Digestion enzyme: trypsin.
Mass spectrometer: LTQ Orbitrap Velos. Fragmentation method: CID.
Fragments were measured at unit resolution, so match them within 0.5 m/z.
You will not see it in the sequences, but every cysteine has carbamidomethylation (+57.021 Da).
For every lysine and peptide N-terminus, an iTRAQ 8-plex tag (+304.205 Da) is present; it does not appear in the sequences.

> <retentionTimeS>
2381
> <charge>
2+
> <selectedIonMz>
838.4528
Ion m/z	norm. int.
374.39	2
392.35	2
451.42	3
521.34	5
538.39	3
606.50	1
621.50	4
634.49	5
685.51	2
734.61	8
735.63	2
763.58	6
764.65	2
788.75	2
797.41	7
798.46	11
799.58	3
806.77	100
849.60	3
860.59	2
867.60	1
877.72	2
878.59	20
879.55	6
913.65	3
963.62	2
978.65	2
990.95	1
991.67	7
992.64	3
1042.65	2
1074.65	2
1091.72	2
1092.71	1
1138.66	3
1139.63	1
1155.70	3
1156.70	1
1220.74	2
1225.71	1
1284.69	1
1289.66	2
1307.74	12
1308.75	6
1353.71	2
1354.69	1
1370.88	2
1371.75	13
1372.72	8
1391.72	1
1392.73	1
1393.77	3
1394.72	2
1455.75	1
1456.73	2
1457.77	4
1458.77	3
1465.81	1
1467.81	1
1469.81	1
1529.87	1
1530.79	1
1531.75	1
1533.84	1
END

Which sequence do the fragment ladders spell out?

A precursor at m/z 838.4528 with charge 2+ means a neutral mass of 1674.891 Da.

From a start of water plus a proton (19.018), the y ions read from the C-terminal end:
y1 451.42: +432.40 = K(+304.21)
y2 538.39: +86.97 = S
y3 685.51: +147.12 = perhaps F, or M(+15.99)
y4 798.46: +112.95 = L/I
y5 913.65: +115.19 = D
y6 1042.65: +129.00 = E
y7 1155.70: +113.05 = L/I
What is left from the last y ion to MH+: 520.20 = maybe D + T, or E + S, after taking off the terminal +304.21; order not shown

b ladder, read from the N-terminal end, beginning with a proton (1.007):
b2 521.34: +520.33 = maybe D + T, or E + S, after taking off the terminal +304.21; order not shown
b3 634.49: +113.15 = L/I
b4 763.58: +129.09 = E
b5 878.59: +115.01 = D
b6 991.67: +113.08 = L/I
b8 1225.71: +234.04 = maybe A + Y, or F + S, or H + P, or M(+15.99) + S; order not shown
(MH+ - H2O) less the final b ion: 432.18 = K(+304.21)

Partial sequence: [gap 520.33]LEDL[gap 147.12]SK. Read L as L or I.

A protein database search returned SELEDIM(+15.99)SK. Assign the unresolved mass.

(+304.21)-SE accounts for the 520.33 gap (calc. 520.280).
M(+15.99) accounts for the 147.12 gap (calc. 147.035).
Peptide mass: 1674.896 Da (calculated).

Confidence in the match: almost certain, 99%
Interpreted peaks: 878.59 is b5, 798.46 is y4, 991.67 is b6, 763.58 is b4, 879.55 is b5 13C, 521.34 is b2, 634.49 is b3, 538.39 is y2, 913.65 is y5, 992.64 is b6 13C, 451.42 is y1, 1155.70 is y7, 799.58 is y4 13C, 1042.65 is y6, 764.65 is b4 13C, 685.51 is y3, 1225.71 is b8, 1156.70 is y7 13C